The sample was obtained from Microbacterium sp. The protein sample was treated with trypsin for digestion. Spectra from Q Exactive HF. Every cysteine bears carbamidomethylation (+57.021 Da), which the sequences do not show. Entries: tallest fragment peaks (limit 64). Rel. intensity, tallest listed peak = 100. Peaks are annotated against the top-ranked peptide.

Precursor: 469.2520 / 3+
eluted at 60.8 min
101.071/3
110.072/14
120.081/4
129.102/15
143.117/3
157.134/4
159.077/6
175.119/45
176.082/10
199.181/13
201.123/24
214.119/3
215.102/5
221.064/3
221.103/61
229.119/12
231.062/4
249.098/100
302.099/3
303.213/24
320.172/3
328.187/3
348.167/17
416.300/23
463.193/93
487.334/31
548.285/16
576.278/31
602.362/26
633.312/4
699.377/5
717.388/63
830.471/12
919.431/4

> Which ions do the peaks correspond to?
immonium Q at 101.071, immonium H at 110.072, y1 at 175.119, int. DL-CO at 201.123, int. VD at 215.102, a2 at 221.103, int. DL at 229.119, int. DD at 231.062, b2 at 249.098, int. DDA at 302.099, y2 at 303.213, a3 at 320.172, int. VDL at 328.187, b3 at 348.167, y3 at 416.300, b4 at 463.193, y4 at 487.334, a5 at 548.285, b5 at 576.278, y5 at 602.362, y6-H2O at 699.377, y6 at 717.388, y7 at 830.471

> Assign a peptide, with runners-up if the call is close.
[Gln->pyro-Glu]-QHVDLIDDALKR
Conf.: very strong